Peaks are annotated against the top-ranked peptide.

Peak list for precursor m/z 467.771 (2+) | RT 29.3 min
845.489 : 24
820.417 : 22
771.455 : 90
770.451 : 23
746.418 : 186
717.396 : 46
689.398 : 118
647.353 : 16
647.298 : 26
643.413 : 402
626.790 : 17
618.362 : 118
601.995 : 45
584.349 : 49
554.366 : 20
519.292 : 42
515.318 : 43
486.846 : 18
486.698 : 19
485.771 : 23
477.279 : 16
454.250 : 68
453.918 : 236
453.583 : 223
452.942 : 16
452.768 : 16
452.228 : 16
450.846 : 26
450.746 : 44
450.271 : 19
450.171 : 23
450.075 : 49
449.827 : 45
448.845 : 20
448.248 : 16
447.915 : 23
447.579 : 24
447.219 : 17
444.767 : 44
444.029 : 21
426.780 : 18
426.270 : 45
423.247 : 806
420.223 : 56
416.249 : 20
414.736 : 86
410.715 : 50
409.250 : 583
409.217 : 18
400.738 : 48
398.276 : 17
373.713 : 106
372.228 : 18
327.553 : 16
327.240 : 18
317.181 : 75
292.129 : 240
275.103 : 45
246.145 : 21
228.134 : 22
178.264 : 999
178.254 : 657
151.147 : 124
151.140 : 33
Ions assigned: 246.145 [y3] | 317.181 [y4] | 416.249 [y5] | 515.318 [y6] | 643.413 [y7] | 292.129 [b2] | 420.223 [b3] | 519.292 [b4] | 618.362 [b5] | 689.398 [b6] | 746.418 [b7] | 373.713 [b7++] | 845.489 [b8] | 423.247 [b8++] | 228.134 [y3-H2O] | 275.103 [b2-NH3] | 414.736 [b8-NH3++] | 327.240 [int. KVV] | 398.276 [int. KVVA]
Rank 1: YQKVVAGVA
Assignment confidence: 99%
Mods: none
Elemental formula: C43H71N11O12
Backbone bonds with an ion: 7 of 8
Order not fixed by the main ion series: Y1-Q2

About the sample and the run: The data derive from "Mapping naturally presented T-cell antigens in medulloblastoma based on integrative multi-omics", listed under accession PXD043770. Material from Homo sapiens was analysed. Conditions of this sample: material: brain tumor tissue; clinical group: medulloblastoma; extract: HLA class I immunoprecipitation (W6/32). Was there a digestion step? No, the peptides were measured without protease treatment. Acquired on Orbitrap Fusion Lumos with CID.